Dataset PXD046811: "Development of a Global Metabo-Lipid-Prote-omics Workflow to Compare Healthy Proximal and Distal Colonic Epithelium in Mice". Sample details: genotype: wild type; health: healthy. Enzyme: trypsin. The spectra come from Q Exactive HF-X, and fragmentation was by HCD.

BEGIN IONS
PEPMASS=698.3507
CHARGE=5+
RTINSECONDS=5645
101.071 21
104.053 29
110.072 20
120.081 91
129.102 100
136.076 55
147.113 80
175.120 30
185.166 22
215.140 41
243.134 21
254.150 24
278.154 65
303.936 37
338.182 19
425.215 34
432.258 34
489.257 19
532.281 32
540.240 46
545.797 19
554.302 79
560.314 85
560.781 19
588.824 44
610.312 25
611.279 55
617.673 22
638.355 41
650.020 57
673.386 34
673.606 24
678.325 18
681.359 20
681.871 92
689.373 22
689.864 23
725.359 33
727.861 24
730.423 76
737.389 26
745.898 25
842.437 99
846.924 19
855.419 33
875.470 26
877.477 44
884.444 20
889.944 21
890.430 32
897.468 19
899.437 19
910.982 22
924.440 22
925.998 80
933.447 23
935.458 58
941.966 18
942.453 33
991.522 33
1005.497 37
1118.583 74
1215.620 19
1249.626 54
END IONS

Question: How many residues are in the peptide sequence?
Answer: 32 residues long.

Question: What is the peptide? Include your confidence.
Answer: EIVNVGHSFHVIFDDSSNQSVLKGGPLADSYR (almost certain, 99%)

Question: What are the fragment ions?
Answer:
m/z 101.071: immonium Q
m/z 110.072: immonium H
m/z 120.081: immonium F
m/z 136.076: immonium Y
m/z 175.120: y1
m/z 215.140: a2
m/z 243.134: b2
m/z 338.182: y2
m/z 425.215: y3
m/z 532.281: y10^2+
m/z 540.240: y4
m/z 560.781: b10^2+
m/z 588.824: y11^2+
m/z 610.312: b11^2+
m/z 611.279: y5
m/z 638.355: y12^2+
m/z 681.871: y13^2+
m/z 737.389: y14-NH3^2+
m/z 745.898: y14^2+
m/z 855.419: b15^2+
m/z 889.944: y17^2+
m/z 890.430: b16-NH3^2+
m/z 933.447: b17-H2O^2+
m/z 935.458: y9
m/z 942.453: b17^2+

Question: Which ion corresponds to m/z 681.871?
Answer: It is y13^2+ at m/z 681.871: the last 13 residues (SVLKGGPLADSYR), charge 2+.

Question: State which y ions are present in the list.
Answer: y1, y2, y3, y4, y5, y9, y10, y11, y12, y13, y14 and y17.

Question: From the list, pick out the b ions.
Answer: b2, b10, b11, b15 and b17.